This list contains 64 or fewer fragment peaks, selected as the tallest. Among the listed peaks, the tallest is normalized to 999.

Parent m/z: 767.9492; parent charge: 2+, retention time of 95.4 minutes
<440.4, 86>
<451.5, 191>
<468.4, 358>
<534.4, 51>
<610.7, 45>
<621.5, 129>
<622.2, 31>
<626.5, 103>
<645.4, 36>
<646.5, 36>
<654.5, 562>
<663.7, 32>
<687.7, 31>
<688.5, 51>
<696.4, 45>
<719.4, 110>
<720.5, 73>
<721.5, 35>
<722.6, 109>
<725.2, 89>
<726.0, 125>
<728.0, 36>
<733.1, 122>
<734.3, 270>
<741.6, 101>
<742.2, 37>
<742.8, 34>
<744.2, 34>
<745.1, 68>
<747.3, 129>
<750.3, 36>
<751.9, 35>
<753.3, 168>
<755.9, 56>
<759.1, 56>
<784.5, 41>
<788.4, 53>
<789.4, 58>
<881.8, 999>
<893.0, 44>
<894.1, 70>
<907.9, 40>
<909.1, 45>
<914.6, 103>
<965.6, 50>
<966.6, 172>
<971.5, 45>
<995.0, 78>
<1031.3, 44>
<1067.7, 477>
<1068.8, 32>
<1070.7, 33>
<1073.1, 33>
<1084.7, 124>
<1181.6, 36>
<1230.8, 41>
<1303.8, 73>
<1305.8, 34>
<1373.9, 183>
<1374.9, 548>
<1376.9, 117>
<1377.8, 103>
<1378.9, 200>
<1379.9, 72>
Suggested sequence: [+304.2071]-YWPYGLK[+304.2071]
Reliability: 0.99
Mass error: -0.2 ppm | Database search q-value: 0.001 | Protein: Medium-wave-sensitive opsin 1 (Opn1mw, O35599) | Location: 189-195 | Organism: Mus musculus | Precursor neutral mass: 1533.884 Da | Order not shown by the fragments: none
Peak assignments:
440.4,a1
451.5,y1
468.4,b1
534.4,y6++
621.5,y3
626.5,a2
654.5,b2
759.1,precursor-H2O++
784.5,y4
881.8,y5
914.6,b4
971.5,b5
1067.7,y6
1068.8,y6 isotope
1084.7,b6

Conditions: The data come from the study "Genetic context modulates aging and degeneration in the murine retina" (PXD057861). Sample organism: Mus musculus. enzyme=trypsin. The instrument was Orbitrap Eclipse, and the fragmentation method was CID. Fragments were measured at unit resolution, so match them within 0.5 m/z.